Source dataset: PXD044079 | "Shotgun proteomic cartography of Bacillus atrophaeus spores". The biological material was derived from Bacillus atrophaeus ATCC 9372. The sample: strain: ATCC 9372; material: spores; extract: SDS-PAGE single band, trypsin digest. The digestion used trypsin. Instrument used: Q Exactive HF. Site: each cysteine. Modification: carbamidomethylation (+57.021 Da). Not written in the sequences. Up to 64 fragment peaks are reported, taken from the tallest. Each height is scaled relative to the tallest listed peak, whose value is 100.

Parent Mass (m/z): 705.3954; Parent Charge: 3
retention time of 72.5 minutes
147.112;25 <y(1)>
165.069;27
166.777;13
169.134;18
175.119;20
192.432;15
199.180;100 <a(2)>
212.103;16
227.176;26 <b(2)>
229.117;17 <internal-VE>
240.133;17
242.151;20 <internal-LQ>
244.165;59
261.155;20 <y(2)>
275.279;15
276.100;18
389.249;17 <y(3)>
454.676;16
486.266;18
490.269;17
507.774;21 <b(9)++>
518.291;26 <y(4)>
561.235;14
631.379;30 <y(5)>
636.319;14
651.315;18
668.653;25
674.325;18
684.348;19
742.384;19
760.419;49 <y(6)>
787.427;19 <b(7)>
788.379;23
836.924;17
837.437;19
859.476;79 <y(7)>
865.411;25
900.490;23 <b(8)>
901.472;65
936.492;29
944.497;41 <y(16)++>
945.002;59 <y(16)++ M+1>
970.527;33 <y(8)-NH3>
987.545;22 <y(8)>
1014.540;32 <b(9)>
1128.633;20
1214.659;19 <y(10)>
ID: LISKDTELNLQVEIEKNK
Match probability: 0.99
Formula: C92H160N24O32
Calculated mass: 2113.1630 Da
Bond coverage: 12 of 17
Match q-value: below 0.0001
Protein match: Glycosyltransferase (BATR1942_14760, A0ABM5M178)
Species: Bacillus atrophaeus
Stretches of unproven order: S3-E7